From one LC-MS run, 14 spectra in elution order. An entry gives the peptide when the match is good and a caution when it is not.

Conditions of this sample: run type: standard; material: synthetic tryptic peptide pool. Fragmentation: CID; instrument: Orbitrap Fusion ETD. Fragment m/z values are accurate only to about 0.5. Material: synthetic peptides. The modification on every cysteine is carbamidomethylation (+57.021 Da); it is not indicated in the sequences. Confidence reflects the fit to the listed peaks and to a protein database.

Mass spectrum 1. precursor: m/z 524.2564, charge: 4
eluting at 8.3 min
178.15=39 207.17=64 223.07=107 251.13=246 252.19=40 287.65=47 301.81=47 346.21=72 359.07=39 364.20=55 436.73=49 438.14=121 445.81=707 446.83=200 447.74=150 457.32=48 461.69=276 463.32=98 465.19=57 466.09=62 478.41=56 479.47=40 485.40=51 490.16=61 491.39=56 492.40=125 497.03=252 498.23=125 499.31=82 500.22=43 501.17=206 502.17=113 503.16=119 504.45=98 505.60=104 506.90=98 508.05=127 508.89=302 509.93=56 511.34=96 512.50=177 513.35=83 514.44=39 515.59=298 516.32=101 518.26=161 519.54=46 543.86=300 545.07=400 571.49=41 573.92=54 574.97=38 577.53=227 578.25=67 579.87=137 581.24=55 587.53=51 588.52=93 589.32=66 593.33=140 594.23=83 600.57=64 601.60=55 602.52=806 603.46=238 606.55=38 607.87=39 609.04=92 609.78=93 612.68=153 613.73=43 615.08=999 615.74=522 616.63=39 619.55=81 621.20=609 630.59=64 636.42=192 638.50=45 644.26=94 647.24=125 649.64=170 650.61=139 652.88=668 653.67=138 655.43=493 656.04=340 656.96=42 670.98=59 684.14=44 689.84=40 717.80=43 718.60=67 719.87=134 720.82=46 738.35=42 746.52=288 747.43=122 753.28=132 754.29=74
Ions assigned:
| m/z | ion |
|---|---|
| 223.07 | a2 |
| 251.13 | b2 |
| 445.81 | y7^2 |
| 465.19 | b4 |
| 543.86 | y14^3 |
| 577.53 | y15^3 or b15^3 |
| 593.33 | y5 |
| 602.52 | b11^2 or b5 |
| 615.08 | y16^3 |
| 652.88 | y17^3 |
| 746.52 | y13^2 |
| 753.28 | y6 |
| 754.29 | y6 iso1 |
Possible sequences:
* HLLTHGGPRPHHCTQCGK picked at isotope +1 (firm, 99%)

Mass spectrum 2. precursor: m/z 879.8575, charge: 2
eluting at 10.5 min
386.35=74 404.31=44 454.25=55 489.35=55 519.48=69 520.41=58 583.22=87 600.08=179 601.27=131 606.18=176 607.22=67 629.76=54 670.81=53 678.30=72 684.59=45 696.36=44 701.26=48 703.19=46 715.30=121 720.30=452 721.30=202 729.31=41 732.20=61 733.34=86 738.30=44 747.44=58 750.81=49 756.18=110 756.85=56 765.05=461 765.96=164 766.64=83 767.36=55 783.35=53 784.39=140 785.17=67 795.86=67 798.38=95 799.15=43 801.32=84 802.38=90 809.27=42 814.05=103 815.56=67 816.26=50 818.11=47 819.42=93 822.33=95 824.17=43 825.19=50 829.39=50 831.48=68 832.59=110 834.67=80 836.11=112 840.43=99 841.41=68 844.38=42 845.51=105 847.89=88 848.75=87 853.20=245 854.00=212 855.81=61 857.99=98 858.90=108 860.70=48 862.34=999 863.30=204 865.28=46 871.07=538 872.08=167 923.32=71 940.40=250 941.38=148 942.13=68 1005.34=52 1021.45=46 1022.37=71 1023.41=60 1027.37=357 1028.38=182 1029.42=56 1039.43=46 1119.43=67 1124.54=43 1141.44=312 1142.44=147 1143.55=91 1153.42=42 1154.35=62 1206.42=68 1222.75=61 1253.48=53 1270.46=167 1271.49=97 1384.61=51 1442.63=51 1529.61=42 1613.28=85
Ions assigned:
| m/z | ion |
|---|---|
| 404.31 | y3 |
| 606.18 | y5 |
| 607.22 | y5 iso1 |
| 703.19 | y6-17 |
| 715.30 | b7-17 |
| 720.30 | y6 |
| 732.20 | b7 |
| 765.05 | y14^2 |
| 801.32 | b8-18 |
| 819.42 | b8 |
| 829.39 | y15^2 |
| 865.28 | y7-18 |
| 871.07 | precursor-18^2 |
| 923.32 | y8-17 |
| 940.40 | y8 |
| 941.38 | y8 iso1 |
| 1021.45 | b10-18 |
| 1022.37 | b10-17 |
| 1027.37 | y9 |
| 1028.38 | y9 iso1 |
| 1039.43 | b10 |
| 1141.44 | y10 |
| 1142.44 | y10 iso1 |
| 1153.42 | b11 |
| 1253.48 | y11-17 |
| 1270.46 | y11 |
| 1271.49 | y11 iso1 |
| 1384.61 | y12 |
Possible sequences:
* TESGNENSGYNSDEQK (firm, 99%)

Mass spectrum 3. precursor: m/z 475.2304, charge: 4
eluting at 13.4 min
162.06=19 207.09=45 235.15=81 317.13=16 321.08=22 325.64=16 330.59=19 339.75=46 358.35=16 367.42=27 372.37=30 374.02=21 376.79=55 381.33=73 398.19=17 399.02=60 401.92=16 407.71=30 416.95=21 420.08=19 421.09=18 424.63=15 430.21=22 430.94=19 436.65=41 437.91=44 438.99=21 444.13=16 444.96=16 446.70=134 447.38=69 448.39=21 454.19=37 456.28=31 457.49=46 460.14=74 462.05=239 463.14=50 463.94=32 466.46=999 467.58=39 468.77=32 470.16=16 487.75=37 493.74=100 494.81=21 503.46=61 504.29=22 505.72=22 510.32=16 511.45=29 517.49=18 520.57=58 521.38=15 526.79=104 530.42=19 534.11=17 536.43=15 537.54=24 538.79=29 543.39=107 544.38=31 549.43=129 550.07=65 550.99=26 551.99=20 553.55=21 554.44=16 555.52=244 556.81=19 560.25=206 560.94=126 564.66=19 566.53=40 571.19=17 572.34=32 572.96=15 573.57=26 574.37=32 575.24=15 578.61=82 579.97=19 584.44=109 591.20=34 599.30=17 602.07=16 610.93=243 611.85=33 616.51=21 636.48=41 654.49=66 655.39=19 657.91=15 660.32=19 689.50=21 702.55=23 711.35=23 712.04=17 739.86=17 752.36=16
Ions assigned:
| m/z | ion |
|---|---|
| 207.09 | a2 |
| 235.15 | b2 |
| 446.70 | y8^2 |
| 543.39 | b11-18^2 |
| 555.52 | y16^3 |
| 560.25 | y10^2 |
| 584.44 | y17^3 or y5-17 |
| 591.20 | b6 |
| 610.93 | y11^2 |
Possible sequences:
* FSGGQNSTNLPHGHSTTR (firm, 99%)

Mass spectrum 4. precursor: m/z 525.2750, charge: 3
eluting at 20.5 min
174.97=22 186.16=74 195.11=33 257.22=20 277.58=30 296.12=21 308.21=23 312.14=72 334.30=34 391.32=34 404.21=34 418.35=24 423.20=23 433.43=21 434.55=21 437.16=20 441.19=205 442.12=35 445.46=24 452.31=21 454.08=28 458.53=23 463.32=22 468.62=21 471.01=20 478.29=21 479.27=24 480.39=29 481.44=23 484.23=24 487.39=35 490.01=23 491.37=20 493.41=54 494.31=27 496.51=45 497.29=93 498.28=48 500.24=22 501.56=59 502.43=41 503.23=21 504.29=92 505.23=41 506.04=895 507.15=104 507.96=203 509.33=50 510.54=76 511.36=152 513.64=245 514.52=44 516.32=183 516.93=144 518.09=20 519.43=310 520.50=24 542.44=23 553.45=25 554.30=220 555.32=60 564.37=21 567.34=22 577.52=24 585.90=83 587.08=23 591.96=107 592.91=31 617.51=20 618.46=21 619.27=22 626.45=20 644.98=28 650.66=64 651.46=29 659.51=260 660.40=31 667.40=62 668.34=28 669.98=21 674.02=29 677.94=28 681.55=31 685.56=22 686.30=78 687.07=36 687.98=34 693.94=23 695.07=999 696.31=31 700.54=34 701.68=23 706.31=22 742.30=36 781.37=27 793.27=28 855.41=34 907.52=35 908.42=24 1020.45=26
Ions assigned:
| m/z | ion |
|---|---|
| 186.16 | b2 |
| 257.22 | b3 |
| 312.14 | y2 |
| 404.21 | b4 |
| 423.20 | y3-18 |
| 441.19 | y3 |
| 442.12 | y3 iso1 |
| 491.37 | b5 |
| 519.43 | precursor-18^3 |
| 554.30 | y4 |
| 555.32 | y4 iso1 |
| 585.90 | y10^2 |
| 619.27 | b6 |
| 659.51 | y11^2 |
| 667.40 | y5 |
| 668.34 | y5 iso1 |
| 695.07 | y12^2 |
| 706.31 | b7 |
| 781.37 | y6 |
| 907.52 | b9 |
| 908.42 | b9 iso1 |
| 1020.45 | b10 |
Possible sequences:
* GKAFSQSSNLIEHR (firm, 99%)

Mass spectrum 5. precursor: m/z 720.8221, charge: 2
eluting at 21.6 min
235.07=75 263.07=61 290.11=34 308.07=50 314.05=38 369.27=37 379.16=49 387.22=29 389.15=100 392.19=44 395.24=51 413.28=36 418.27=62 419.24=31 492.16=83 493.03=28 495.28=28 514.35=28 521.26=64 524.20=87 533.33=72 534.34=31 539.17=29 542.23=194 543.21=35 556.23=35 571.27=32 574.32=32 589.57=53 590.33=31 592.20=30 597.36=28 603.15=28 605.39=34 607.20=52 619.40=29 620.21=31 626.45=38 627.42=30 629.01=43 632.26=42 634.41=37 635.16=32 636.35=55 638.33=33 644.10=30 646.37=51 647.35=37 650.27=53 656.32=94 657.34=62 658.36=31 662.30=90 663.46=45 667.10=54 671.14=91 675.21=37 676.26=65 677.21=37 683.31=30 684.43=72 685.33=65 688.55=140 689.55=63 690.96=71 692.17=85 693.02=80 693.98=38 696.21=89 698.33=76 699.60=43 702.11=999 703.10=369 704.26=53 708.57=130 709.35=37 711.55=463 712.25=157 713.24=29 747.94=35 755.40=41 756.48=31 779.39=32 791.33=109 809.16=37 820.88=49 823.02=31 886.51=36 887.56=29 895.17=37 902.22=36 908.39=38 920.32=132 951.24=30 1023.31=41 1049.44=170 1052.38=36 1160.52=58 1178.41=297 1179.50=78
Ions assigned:
| m/z | ion |
|---|---|
| 235.07 | a2 |
| 263.07 | b2 |
| 392.19 | b3 |
| 418.27 | y4 |
| 521.26 | b4 |
| 533.33 | y5 |
| 534.34 | y5 iso1 |
| 632.26 | b5-18 |
| 650.27 | b5 |
| 662.30 | y6 |
| 663.46 | y6 iso1 |
| 671.14 | y11^2 |
| 711.55 | precursor-18^2 |
| 791.33 | y7 |
| 908.39 | b7 |
| 920.32 | y8 |
| 1023.31 | b8 |
| 1049.44 | y9 |
| 1160.52 | y10-18 |
| 1178.41 | y10 |
| 1179.50 | y10 iso1 |
Possible sequences:
* VYEEEEEDGTLK (firm, 99%)

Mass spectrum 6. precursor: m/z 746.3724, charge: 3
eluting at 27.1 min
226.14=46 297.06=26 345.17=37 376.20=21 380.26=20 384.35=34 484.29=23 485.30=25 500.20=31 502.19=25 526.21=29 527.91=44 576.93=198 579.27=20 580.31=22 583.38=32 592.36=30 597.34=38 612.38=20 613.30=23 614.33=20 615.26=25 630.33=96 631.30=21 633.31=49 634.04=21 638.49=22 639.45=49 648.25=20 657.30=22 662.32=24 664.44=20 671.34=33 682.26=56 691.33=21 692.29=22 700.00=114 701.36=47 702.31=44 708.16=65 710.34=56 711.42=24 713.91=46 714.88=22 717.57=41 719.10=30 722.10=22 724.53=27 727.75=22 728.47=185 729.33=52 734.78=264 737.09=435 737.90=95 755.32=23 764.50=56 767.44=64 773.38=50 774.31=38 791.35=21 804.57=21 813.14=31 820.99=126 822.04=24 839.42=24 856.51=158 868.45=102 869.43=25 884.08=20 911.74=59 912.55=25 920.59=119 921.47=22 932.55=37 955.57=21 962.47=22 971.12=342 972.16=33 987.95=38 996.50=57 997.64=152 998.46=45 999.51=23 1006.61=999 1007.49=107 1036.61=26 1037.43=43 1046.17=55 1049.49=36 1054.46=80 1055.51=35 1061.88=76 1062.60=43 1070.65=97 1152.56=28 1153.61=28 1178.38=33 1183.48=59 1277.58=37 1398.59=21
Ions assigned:
| m/z | ion |
|---|---|
| 226.14 | b2 |
| 297.06 | b3 |
| 502.19 | y4 |
| 526.21 | b5 |
| 579.27 | b6-18 |
| 597.34 | b6 |
| 613.30 | y5-17 |
| 630.33 | y5 |
| 631.30 | y5 iso1 |
| 692.29 | b7-18 |
| 700.00 | y11^2 |
| 710.34 | b7 |
| 711.42 | b7 iso1 |
| 764.50 | y12^2 |
| 767.44 | y6 |
| 820.99 | y13^2 |
| 839.42 | b8 |
| 856.51 | y14^2 |
| 868.45 | y7 |
| 869.43 | y7 iso1 |
| 920.59 | y15^2 |
| 971.12 | y16^2 |
| 996.50 | b17^2 |
| 997.64 | y17-18^2 |
| 1006.61 | y17^2 |
| 1054.46 | y8 or b10 |
| 1070.65 | y18^2 |
| 1398.59 | y11 |
Possible sequences:
* PQATQALESQEWTHQQQVK (firm, 99%)

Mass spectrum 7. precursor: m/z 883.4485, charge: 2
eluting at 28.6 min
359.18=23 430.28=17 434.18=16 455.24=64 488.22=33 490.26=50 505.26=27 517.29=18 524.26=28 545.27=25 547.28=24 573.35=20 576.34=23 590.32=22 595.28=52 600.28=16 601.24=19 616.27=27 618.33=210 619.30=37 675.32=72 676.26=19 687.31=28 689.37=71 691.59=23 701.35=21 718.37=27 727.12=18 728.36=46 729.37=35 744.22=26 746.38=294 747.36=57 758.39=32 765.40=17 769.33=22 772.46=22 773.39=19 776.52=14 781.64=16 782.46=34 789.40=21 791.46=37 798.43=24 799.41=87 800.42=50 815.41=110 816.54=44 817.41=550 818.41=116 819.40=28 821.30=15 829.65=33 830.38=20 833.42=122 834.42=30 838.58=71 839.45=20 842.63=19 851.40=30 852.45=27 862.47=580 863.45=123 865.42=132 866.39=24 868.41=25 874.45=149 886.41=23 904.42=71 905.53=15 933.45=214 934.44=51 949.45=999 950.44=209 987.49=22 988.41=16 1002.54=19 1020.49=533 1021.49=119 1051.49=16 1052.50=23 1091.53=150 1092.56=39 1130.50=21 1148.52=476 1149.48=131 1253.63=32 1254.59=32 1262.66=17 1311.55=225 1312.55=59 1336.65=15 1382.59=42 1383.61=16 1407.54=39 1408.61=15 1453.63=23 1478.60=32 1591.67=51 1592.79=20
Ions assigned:
| m/z | ion |
|---|---|
| 359.18 | y3 |
| 430.28 | y4 |
| 517.29 | y5 |
| 547.28 | b5 |
| 576.34 | a6 |
| 618.33 | y6 |
| 619.30 | y6 iso1 |
| 675.32 | b7 |
| 676.26 | b7 iso1 |
| 728.36 | b8-18 |
| 746.38 | b8 |
| 747.36 | b8 iso1 |
| 815.41 | b9-18 |
| 816.54 | b9-18 iso1 |
| 833.42 | b9 |
| 834.42 | b9 iso1 |
| 874.45 | precursor-18^2 |
| 933.45 | y9 |
| 934.44 | y9 iso1 |
| 1020.49 | y10 |
| 1021.49 | y10 iso1 |
| 1091.53 | y11 |
| 1092.56 | y11 iso1 |
| 1130.50 | b12-18 |
| 1148.52 | b12 |
| 1149.48 | b12 iso1 |
| 1382.59 | y14 |
| 1383.61 | y14 iso1 |
| 1407.54 | b15 |
| 1408.61 | b15 iso1 |
| 1453.63 | y15 |
| 1478.60 | b16 |
| 1591.67 | b17 |
| 1592.79 | b17 iso1 |
Possible sequences:
* LQAAYGAASPSMTSAALR (fair, 70%)
* LQAAYGASAPSMTSAALR (speculative, 5%)
* none of these (speculative, 25%)

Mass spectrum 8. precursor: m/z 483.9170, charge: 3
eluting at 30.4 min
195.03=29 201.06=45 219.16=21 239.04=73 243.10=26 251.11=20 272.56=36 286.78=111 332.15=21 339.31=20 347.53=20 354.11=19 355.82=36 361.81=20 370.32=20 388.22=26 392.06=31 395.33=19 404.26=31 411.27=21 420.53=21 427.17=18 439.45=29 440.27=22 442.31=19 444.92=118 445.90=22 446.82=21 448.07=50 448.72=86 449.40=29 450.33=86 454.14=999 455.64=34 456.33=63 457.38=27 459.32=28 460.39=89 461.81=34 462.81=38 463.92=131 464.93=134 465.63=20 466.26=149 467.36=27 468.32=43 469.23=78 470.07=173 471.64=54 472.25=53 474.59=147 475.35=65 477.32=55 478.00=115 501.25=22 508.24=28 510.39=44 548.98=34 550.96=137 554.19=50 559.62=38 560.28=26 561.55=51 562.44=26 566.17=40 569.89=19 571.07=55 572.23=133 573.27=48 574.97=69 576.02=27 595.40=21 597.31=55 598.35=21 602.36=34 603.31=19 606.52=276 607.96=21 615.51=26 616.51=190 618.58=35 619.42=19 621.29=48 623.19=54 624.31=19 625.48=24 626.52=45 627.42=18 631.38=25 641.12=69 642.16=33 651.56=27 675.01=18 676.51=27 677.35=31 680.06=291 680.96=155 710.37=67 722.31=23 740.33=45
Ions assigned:
| m/z | ion |
|---|---|
| 239.04 | b2 |
| 332.15 | y3 |
| 448.72 | y8^2 |
| 450.33 | y12^3 |
| 454.14 | b12^3 |
| 469.23 | y4 |
| 478.00 | precursor-18^3 |
| 550.96 | b10-18^2 |
| 554.19 | b5 |
| 606.52 | y11^2 |
| 616.51 | b11^2 |
| 641.12 | b6 |
| 642.16 | b6 iso1 |
| 710.37 | y6 |
| 740.33 | b7 |
Possible sequences:
* THDAESVLKHLEA (firm, 99%)

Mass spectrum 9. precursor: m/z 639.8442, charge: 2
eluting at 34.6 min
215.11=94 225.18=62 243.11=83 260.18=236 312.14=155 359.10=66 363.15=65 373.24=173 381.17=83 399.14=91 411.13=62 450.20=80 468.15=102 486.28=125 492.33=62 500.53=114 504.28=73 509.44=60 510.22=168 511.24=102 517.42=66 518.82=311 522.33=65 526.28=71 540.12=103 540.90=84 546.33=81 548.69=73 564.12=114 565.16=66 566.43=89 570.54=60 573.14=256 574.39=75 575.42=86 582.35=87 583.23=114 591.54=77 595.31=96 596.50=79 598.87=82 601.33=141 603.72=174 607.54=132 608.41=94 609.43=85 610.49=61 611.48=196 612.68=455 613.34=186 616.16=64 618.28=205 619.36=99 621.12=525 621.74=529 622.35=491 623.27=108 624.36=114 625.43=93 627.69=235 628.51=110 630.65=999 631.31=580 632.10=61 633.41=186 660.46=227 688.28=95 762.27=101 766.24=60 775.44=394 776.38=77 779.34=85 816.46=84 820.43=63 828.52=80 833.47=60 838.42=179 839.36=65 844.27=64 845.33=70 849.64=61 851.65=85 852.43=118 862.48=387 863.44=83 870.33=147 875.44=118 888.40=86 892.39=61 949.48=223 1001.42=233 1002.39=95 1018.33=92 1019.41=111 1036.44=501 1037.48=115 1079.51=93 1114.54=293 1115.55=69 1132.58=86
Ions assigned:
| m/z | ion |
|---|---|
| 215.11 | a2 |
| 225.18 | b2-18 |
| 243.11 | b2 |
| 260.18 | y2 |
| 312.14 | b3-18 |
| 373.24 | y3 |
| 399.14 | b4-18 |
| 486.28 | y4 or b5-18 |
| 504.28 | b5 |
| 518.82 | y10^2 |
| 575.42 | y11^2 |
| 630.65 | precursor-18^2 |
| 660.46 | y6 |
| 688.28 | b7-18 |
| 775.44 | y7 |
| 776.38 | y7 iso1 |
| 862.48 | y8 |
| 863.44 | y8 iso1 |
| 888.40 | b9-18 |
| 949.48 | y9 |
| 1001.42 | b10-18 |
| 1002.39 | b10-18 iso1 |
| 1019.41 | b10 |
| 1036.44 | y10 |
| 1037.48 | y10 iso1 |
| 1114.54 | b11-18 |
| 1132.58 | b11 |
Possible sequences:
* ELSSSDSSLLLK (firm, 99%)

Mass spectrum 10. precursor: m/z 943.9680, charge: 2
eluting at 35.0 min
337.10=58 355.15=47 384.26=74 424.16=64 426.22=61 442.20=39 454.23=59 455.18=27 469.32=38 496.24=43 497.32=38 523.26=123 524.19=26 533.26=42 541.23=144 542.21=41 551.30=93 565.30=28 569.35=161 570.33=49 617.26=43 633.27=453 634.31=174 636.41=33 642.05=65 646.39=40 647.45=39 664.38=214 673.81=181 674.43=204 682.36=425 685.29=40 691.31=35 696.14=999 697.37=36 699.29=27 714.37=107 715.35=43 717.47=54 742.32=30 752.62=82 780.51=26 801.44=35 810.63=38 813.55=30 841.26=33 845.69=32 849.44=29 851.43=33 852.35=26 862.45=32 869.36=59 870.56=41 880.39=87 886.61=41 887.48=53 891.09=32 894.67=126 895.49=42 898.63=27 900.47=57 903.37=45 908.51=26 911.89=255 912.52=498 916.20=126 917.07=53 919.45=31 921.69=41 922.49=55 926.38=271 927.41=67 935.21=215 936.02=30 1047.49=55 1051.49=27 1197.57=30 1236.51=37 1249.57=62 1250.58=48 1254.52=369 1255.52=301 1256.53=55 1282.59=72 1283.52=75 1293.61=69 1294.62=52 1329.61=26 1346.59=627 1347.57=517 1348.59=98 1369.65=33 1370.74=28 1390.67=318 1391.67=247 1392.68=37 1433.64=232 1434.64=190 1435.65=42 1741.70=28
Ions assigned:
| m/z | ion |
|---|---|
| 426.22 | a4 |
| 454.23 | b4 |
| 523.26 | b5-18 |
| 541.23 | b5 |
| 542.21 | b5 iso1 |
| 633.27 | y5 |
| 634.31 | y5 iso1 |
| 673.81 | y12^2 |
| 849.44 | y7 |
| 894.67 | y16^2 |
| 919.45 | b9-18 |
| 935.21 | precursor-18^2 |
| 1051.49 | y9 |
| 1236.51 | b12-18 |
| 1249.57 | y11 |
| 1250.58 | y11 iso1 |
| 1254.52 | b12 |
| 1255.52 | b12 iso1 |
| 1329.61 | y12-17 |
| 1346.59 | y12 |
| 1347.57 | y12 iso1 |
| 1433.64 | y13 |
| 1434.64 | y13 iso1 |
Possible sequences:
* VPAWSPPTTTTDPM(+15.99)LEK (firm, 99%)

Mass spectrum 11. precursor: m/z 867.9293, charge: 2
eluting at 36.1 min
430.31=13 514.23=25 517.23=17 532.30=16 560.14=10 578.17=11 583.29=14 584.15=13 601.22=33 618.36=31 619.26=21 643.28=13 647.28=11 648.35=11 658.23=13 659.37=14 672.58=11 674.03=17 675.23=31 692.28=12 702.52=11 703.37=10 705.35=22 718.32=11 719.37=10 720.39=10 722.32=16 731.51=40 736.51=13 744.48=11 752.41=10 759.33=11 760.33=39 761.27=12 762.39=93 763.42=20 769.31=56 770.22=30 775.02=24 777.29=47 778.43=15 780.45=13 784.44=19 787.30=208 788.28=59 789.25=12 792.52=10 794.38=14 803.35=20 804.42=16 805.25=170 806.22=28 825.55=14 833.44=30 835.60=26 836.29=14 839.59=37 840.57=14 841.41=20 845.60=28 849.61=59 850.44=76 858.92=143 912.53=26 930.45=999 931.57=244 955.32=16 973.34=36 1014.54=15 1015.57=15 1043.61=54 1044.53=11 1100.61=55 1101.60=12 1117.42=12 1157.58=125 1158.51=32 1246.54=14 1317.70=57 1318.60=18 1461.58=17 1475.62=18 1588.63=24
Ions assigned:
| m/z | ion |
|---|---|
| 601.22 | y6-17 |
| 618.36 | y6 |
| 705.35 | y7 |
| 762.39 | y8 |
| 763.42 | y8 iso1 |
| 777.29 | a8 |
| 787.30 | b8-18 |
| 805.25 | b8 |
| 806.22 | b8 iso1 |
| 833.44 | y9 |
| 858.92 | precursor-18^2 |
| 912.53 | y10-18 |
| 930.45 | y10 |
| 931.57 | y10 iso1 |
| 973.34 | b10 |
| 1043.61 | y11 |
| 1044.53 | y11 iso1 |
| 1588.63 | b17 |
Possible sequences:
* SGSCGGWLPAGSTSGLLK (firm, 99%)

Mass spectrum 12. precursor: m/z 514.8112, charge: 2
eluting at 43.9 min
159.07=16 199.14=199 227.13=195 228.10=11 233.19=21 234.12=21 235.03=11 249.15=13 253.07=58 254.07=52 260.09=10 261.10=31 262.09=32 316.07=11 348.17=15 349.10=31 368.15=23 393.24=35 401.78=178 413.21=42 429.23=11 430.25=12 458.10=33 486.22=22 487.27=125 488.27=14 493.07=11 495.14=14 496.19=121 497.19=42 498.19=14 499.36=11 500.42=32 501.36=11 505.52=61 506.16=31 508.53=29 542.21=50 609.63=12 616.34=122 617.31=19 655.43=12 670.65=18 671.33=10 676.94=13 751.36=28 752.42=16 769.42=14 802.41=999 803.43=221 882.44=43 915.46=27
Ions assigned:
| m/z | ion |
|---|---|
| 199.14 | a2 |
| 227.13 | b2 |
| 401.78 | y7^2 |
| 487.27 | y5 |
| 488.27 | y5 iso1 |
| 542.21 | b4 |
| 616.34 | y6 |
| 617.31 | y6 iso1 |
| 751.36 | b7-18 |
| 752.42 | b7-18 iso1 |
| 769.42 | b7 |
| 802.41 | y7 |
| 803.43 | y7 iso1 |
| 882.44 | b8 |
| 915.46 | y8 |
Possible sequences:
* LLWEGGLIK (firm, 99%)

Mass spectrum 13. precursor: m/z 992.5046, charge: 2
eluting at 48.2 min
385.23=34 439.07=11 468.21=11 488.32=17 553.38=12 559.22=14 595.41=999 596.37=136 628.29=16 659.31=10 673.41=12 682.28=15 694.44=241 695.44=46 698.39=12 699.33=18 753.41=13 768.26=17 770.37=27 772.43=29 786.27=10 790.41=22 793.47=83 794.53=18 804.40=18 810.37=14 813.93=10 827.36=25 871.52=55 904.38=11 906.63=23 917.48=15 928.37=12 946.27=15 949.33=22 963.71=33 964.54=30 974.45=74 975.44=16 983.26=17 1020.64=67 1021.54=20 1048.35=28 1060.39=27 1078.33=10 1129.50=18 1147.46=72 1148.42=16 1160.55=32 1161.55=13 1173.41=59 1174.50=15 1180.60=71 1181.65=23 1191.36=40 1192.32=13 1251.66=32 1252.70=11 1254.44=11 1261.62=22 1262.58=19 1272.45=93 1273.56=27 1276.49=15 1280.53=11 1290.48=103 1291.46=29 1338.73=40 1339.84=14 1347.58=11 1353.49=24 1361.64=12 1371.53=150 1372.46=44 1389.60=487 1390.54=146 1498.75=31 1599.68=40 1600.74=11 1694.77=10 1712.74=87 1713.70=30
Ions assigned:
| m/z | ion |
|---|---|
| 385.23 | y3 |
| 595.41 | y5 |
| 596.37 | y5 iso1 |
| 694.44 | y6 |
| 695.44 | y6 iso1 |
| 793.47 | y7 |
| 794.53 | y7 iso1 |
| 871.52 | y17^2 |
| 906.63 | y8 |
| 963.71 | y9 |
| 1020.64 | y10 |
| 1021.54 | y10 iso1 |
| 1060.39 | b11-18 |
| 1173.41 | b12-18 |
| 1180.60 | y11 |
| 1181.65 | y11 iso1 |
| 1191.36 | b12 |
| 1192.32 | b12 iso1 |
| 1251.66 | y12 |
| 1252.70 | y12 iso1 |
| 1272.45 | b13-18 |
| 1290.48 | b13 |
| 1291.46 | b13 iso1 |
| 1338.73 | y13 |
| 1339.84 | y13 iso1 |
| 1371.53 | b14-18 |
| 1389.60 | b14 |
| 1390.54 | b14 iso1 |
| 1498.75 | y14 |
| 1599.68 | b16 |
| 1600.74 | b16 iso1 |
| 1712.74 | b17 |
| 1713.70 | b17 iso1 |
Possible sequences:
* EIN(+0.98)GACSACGGLVVPLLPR (firm, 98%)

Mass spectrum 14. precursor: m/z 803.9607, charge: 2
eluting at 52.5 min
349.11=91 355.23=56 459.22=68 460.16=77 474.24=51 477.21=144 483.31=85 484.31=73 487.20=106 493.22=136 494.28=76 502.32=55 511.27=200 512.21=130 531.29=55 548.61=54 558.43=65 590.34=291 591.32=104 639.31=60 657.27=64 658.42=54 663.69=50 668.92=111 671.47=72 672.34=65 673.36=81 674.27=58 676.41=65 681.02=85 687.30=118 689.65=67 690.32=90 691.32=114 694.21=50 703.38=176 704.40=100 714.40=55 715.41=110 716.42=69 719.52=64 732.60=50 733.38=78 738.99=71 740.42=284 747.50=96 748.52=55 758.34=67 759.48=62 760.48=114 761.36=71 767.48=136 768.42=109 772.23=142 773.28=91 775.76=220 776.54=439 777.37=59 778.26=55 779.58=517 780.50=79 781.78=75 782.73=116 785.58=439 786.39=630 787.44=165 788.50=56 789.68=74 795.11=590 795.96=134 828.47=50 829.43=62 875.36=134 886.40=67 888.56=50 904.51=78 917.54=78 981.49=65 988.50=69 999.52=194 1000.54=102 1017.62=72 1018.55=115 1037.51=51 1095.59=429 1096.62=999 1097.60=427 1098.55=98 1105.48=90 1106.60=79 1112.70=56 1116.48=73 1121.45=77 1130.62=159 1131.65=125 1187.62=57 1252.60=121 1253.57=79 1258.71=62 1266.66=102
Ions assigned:
| m/z | ion |
|---|---|
| 349.11 | y3 |
| 355.23 | b4 |
| 460.16 | y4-17 |
| 474.24 | a5 |
| 477.21 | y4 |
| 502.32 | b5 |
| 590.34 | y5 |
| 591.32 | y5 iso1 |
| 676.41 | y12^2 |
| 690.32 | b7 |
| 703.38 | y6 |
| 704.40 | y6 iso1 |
| 795.11 | precursor-18^2 |
| 886.40 | b9-18 |
| 904.51 | b9 |
| 917.54 | y8 |
| 999.52 | b10-18 |
| 1017.62 | b10 |
| 1018.55 | y9 |
| 1105.48 | y10 |
| 1106.60 | y10 iso1 |
| 1112.70 | b11-18 |
| 1130.62 | b11 |
| 1131.65 | b11 iso1 |
| 1252.60 | y11 |
| 1253.57 | y11 iso1 |
| 1258.71 | b12 |
Possible sequences:
* AAIVFSTLTLLQDSK (firm, 99%)